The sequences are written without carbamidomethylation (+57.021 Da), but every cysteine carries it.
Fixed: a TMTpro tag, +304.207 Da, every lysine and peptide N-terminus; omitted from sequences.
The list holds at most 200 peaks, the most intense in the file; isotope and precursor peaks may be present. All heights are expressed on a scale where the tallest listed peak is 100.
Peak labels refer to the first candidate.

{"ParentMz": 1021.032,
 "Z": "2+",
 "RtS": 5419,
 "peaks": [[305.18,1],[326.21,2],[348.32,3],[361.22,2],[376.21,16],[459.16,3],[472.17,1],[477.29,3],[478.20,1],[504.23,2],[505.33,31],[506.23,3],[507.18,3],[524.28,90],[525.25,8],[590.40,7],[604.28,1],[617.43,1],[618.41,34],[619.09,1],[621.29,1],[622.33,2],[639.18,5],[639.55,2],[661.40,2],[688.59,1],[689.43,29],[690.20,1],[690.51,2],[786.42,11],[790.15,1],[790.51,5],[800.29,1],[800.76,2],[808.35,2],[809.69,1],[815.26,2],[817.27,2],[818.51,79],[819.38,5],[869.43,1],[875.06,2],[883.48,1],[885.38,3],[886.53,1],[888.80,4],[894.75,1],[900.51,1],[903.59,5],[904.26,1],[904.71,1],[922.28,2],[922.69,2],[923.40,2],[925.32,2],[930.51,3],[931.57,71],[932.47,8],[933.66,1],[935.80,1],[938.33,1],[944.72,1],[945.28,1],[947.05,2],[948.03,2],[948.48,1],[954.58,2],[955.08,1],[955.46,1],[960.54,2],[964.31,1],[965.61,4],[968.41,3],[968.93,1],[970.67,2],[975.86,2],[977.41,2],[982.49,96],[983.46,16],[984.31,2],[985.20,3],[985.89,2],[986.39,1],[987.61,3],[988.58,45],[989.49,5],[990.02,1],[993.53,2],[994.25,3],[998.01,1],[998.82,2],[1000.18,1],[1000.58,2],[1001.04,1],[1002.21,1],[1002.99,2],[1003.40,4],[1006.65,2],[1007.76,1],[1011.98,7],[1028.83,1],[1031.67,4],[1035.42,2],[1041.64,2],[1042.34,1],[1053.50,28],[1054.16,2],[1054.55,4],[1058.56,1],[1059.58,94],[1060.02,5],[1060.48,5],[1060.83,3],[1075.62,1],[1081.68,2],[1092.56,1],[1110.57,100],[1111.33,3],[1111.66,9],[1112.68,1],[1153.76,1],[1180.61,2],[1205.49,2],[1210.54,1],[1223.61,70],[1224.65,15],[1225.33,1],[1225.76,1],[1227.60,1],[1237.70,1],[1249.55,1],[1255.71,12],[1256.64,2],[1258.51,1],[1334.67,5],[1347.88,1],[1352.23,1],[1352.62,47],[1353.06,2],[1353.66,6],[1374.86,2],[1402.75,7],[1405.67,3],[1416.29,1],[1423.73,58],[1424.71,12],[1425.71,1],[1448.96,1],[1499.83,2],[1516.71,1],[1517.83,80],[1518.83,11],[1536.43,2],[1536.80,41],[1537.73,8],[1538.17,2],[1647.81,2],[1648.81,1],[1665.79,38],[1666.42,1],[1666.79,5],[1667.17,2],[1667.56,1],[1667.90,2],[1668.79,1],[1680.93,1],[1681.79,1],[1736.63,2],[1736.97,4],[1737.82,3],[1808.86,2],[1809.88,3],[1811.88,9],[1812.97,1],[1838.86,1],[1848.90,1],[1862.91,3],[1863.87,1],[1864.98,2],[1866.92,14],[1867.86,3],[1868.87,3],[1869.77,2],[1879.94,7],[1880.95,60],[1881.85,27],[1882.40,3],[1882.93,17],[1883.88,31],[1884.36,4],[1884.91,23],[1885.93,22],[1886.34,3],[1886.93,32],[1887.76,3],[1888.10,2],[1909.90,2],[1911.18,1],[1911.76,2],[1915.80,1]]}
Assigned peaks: 1110.57 [y10] | 982.49 [y8] | 1059.58 [b8] | 524.28 [y4] | 1517.83 [b12] | 818.51 [b5] | 931.57 [b6] | 1223.61 [y11] | 1423.73 [y13] | 1352.62 [y12] | 988.58 [b7] | 1536.80 [y14] | 1665.79 [y15] | 618.41 [b3] | 505.33 [b2] | 689.43 [b4] | 1053.50 [y9] | 376.21 [b1] | 983.46 [y8 M+1] | 1224.65 [y11 M+1] | 1866.92 [b15] | 1255.71 [b10] | 1424.71 [y13 M+1] | 786.42 [y6] | 932.47 [b6 M+1] | 1537.73 [y14 M+1] | 525.25 [y4 M+1] | 1402.75 [b11] | 590.40 [a3] | 989.49 [b7 M+1] | 903.59 [a6] | 1334.67 [y12-H2O] | 639.18 [y5] | 790.51 [a5] | 819.38 [b5 M+1] | 1031.67 [a8] | 477.29 [a2] | 507.18 [y4-NH3] | 885.38 [y7] | 348.32 [a1] | 1405.67 [y13-H2O] | 1867.86 [b15 M+1] | 1256.64 [b10 M+1] | 1647.81 [y15-H2O] | 361.22 [y3] | 622.33 [y5-NH3] | 661.40 [a4] | 970.67 [b7-H2O] | 886.53 [y7 M+1]
Assignment: AELAELGAPVFDYGER (prob. 99%)
Elemental formula: C86[13C]7H142N20[15N]2O29 | Matched intensity: 71% | Bond coverage: 14 of 15 | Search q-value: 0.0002 | Residues the ladder does not order: G14-E15

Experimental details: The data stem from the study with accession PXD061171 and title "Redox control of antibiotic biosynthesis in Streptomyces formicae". This sample is of Streptomyces formicae origin. Sample conditions: material: whole-cell biomass; medium: SFM agar; time: 5 days growth. Proteins were digested with trypsin. Peptides were fragmented with CID and the spectra were recorded on Orbitrap Eclipse. Fragments were measured at unit resolution, so match them within 0.5 m/z.